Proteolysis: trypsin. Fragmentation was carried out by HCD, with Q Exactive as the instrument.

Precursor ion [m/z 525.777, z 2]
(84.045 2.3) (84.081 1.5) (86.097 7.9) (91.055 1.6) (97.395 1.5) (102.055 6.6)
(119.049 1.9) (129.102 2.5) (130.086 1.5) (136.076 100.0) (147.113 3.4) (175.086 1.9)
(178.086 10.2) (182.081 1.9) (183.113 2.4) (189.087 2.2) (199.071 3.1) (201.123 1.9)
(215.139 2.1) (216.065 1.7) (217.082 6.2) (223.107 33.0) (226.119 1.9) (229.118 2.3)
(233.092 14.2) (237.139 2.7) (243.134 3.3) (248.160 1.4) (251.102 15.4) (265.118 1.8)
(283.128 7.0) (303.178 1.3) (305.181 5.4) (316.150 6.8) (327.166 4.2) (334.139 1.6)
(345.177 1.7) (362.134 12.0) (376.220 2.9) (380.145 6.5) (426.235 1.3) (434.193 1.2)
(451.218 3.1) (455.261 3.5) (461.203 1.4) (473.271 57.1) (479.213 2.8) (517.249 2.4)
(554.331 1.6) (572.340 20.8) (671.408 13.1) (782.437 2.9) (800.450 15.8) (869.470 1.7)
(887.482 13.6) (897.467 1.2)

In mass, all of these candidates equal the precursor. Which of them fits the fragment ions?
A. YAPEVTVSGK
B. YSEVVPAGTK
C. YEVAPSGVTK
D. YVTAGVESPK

YSEVVPAGTK, listed as B. Number of matched b and y ions: 3 for A, 13 for B, 3 for C and 2 for D.

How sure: 99%
Assigned peaks:
m/z 84.045: imm(E-H2O)
m/z 84.081: imm(K-NH3)
m/z 102.055: imm(E)
m/z 129.102: y1-H2O+
m/z 130.086: y1-NH3+
m/z 136.076: imm(Y)
m/z 147.113: y1+
m/z 189.087: internal-SE-CO
m/z 199.071: internal-SE-H2O
m/z 201.123: internal-EV-CO
m/z 217.082: internal-SE
m/z 223.107: a2+
m/z 226.119: internal-PAG
m/z 229.118: internal-EV
m/z 233.092: b2-H2O+
m/z 237.139: y5++
m/z 248.160: y2+
m/z 251.102: b2+
m/z 305.181: y3+
m/z 316.150: internal-SEV
m/z 327.166: internal-PAGT
m/z 362.134: b3-H2O+
m/z 376.220: y4+
m/z 380.145: b3+
m/z 451.218: a4+
m/z 455.261: y5-H2O+
m/z 461.203: b4-H2O+
m/z 473.271: y5+
m/z 479.213: b4+
m/z 554.331: y6-H2O+
m/z 572.340: y6+
m/z 671.408: y7+
m/z 782.437: y8-H2O+
m/z 800.450: y8+
m/z 869.470: y9-H2O+
m/z 887.482: y9+